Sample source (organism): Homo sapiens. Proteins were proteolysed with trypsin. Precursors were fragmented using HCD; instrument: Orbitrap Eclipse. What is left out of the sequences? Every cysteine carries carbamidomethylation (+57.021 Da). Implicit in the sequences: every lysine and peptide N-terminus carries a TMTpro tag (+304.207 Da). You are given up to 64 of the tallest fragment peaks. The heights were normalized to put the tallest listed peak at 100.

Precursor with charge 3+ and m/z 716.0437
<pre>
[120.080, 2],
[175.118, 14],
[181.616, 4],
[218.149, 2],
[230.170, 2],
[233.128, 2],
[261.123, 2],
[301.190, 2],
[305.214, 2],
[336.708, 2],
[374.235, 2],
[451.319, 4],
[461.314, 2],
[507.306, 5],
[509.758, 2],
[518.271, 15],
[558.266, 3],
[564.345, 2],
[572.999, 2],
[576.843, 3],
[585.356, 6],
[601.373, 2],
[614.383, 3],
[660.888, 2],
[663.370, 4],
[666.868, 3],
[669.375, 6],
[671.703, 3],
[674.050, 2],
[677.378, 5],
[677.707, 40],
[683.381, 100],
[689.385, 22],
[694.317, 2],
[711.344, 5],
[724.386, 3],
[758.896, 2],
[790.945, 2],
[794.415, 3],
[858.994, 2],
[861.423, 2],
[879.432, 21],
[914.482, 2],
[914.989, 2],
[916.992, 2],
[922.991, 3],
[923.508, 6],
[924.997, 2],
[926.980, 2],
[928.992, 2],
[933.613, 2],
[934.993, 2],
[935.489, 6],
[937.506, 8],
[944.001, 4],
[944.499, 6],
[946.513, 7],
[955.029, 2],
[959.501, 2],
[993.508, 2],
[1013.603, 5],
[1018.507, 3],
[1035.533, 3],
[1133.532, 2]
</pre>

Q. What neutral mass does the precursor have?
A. Neutral mass = 3 × (m/z − 1.00728) = 2145.109 Da.

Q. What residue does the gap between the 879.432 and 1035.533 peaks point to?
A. With a residue mass of 156.101, arginine (R) matches the gap of 156.101.

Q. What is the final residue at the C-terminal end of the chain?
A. Arginine, written R.

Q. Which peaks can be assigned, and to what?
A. y1 (175.118) | y5 (711.344) | y7 (879.432) | y8 (1035.533) | y8²⁺ (518.271) | y12²⁺ (724.386) | b1 (461.314) | y5-NH3 (694.317) | y7-H2O (861.423) | y8-NH3 (1018.507) | y8-NH3²⁺ (509.758) | y9-NH3 (1133.532) | y13-H3PO4²⁺ (758.896) | y14-H3PO4²⁺ (794.415) | b3-H3PO4 (601.373) | b3-H3PO4²⁺ (301.190) | b4-H3PO4²⁺ (336.708) | b7-H3PO4 (1013.603) | b7-H3PO4²⁺ (507.306) | b8-H3PO4²⁺ (585.356) | b14-H3PO4²⁺ (937.506) | precursor-H3PO4³⁺ (683.381) | internal-PY-CO (233.128) | internal-PY (261.123) | imm. F (120.080) | intact tag (305.214)

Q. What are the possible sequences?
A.
#1 RAS(+79.97)ALIDRPAPYFER, 99%

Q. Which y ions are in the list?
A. y1, y5, y7, y8 and y12.

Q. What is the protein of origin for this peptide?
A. Band 4.1-like protein 3 (EPB41L3, Q9Y2J2), residues 418 to 432.